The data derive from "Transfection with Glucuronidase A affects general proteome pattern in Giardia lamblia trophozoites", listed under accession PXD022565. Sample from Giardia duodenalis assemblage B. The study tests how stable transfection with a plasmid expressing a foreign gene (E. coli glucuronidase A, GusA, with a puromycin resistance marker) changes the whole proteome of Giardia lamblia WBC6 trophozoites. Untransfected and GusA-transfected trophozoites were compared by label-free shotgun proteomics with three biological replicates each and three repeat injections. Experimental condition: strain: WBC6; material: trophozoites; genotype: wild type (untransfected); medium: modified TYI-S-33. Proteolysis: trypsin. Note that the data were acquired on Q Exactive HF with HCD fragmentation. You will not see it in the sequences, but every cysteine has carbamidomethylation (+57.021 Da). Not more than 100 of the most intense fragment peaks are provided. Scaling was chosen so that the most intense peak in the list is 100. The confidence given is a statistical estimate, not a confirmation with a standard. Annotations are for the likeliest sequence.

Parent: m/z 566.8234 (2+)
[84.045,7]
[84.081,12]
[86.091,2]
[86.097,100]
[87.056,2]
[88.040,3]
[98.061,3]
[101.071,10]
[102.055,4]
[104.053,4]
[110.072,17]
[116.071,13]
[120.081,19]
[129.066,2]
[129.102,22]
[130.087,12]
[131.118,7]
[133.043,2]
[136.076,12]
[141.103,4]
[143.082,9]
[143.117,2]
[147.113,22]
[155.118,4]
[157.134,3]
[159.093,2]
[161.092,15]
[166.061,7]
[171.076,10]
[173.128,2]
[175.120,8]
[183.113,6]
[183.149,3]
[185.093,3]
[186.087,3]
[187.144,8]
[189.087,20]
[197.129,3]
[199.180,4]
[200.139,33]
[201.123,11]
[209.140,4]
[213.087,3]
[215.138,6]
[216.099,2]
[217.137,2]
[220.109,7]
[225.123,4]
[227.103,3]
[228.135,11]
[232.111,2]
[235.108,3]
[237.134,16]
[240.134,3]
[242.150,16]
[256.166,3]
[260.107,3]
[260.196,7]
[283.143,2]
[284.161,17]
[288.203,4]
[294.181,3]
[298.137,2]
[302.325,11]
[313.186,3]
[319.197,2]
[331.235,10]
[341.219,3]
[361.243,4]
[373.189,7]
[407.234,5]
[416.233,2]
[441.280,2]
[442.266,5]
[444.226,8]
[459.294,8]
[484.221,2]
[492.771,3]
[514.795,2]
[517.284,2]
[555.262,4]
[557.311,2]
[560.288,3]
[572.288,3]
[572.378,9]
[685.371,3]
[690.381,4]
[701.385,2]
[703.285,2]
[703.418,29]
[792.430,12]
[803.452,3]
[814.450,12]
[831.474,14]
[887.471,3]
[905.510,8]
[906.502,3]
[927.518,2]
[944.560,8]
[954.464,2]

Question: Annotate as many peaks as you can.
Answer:
147.113 → y1 +K
260.196 → y2 +L
331.235 → y3 +A
459.294 → y4 +Q
572.378 → y5 +I
703.418 → y6 +M
831.474 → y7 +Q
944.560 → y8 +L
189.087 → b2 +ST
129.102 → y1-H2O
130.087 → y1-NH3
441.280 → y4-H2O
442.266 → y4-NH3
814.450 → y7-NH3
514.795 → y9-NH3^2+
171.076 → b2-H2O
284.161 → b3-H2O
161.092 → a2
313.186 → int. IQA
373.189 → int. LQM
444.226 → int. MIQA
84.045 → immonium Q-NH3
84.081 → immonium K-NH3
86.097 → immonium L/I
101.071 → immonium Q
104.053 → immonium M

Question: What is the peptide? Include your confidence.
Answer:
1. STLQMIQALK (confidence 99%)

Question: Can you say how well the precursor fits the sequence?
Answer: Using the theoretical m/z of 566.8234, one obtains an error of +0.1 ppm.

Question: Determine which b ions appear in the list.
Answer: b2.